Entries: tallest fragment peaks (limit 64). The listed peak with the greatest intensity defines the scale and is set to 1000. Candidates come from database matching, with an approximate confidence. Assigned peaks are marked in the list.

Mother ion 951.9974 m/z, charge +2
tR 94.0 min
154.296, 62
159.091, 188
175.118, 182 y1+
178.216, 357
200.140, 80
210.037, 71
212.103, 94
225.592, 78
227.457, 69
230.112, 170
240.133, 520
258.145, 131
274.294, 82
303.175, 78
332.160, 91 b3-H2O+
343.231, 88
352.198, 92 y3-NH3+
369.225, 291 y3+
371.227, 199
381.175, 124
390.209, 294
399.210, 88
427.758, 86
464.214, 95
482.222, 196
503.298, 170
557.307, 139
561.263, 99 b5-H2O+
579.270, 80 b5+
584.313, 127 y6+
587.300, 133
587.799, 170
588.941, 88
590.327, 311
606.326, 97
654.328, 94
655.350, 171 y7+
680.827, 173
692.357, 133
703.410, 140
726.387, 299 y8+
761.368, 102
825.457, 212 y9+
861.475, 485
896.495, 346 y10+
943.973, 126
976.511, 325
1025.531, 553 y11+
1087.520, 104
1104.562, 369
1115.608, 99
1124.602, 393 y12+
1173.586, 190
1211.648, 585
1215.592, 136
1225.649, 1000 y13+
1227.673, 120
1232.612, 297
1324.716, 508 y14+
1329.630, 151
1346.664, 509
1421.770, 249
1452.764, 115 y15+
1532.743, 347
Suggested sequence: YSVTQVTVEAVAAAGSPPR
Estimated probability: 99%
Modified residues: none
Formula: C83H135N23O28
Monoisotopic mass: 1901.9847 Da
Error: -2.3 ppm
Intensity explained: 34%
Backbone bonds with an ion: 12 of 18
Protein match: Cadherin-related family member 5 (CDHR5, Q9HBB8)
Location: 335-353
Residues whose order the peaks leave open: Y1-T4, A14-S16

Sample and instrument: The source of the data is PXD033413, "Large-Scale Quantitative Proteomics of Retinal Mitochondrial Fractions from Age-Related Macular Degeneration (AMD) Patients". The sample under study is from Homo sapiens. Peptides were generated by digestion with trypsin. The instrument used was Orbitrap Fusion Lumos.